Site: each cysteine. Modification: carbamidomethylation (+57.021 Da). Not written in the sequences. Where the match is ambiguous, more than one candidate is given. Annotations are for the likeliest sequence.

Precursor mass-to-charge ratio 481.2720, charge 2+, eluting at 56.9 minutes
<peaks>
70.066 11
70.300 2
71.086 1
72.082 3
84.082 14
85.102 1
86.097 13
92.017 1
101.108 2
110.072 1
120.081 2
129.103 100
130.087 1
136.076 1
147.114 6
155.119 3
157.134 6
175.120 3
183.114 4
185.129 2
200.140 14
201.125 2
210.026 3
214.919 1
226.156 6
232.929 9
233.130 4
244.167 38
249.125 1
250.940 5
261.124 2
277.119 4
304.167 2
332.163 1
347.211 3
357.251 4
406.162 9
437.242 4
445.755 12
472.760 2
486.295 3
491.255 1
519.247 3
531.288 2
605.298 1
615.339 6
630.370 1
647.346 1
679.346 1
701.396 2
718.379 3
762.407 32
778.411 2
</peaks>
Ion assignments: {"70.066": "imm. P", "84.082": "imm. K-NH3", "86.097": "imm. L/I", "101.108": "imm. K", "120.081": "imm. F", "129.103": "y1-H2O", "130.087": "y1-NH3", "147.114": "y1", "183.114": "b2-NH3", "200.140": "b2", "226.156": "y2-H2O", "244.167": "y2", "249.125": "internal FE-CO", "277.119": "internal FE", "347.211": "b3", "357.251": "y3", "406.162": "internal FEE", "437.242": "y7-NH3^2", "445.755": "y7^2", "472.760": "precursor-NH3^2", "486.295": "y4", "519.247": "internal FEEL", "605.298": "b5", "615.339": "y5", "718.379": "b6", "762.407": "y6"}
Proposed sequence: AKFEELPK
ID confidence: 0.99
Competing matches: nothing close
PTMs: none | Elemental formula: C45H72N10O13 | Precursor mass error: +1.5 ppm | Cleavages seen: 7 of 7 | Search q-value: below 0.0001 | Stretches of unproven order: none

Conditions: Digestion was done with trypsin. The mass spectrometer used for acquisition was Q Exactive.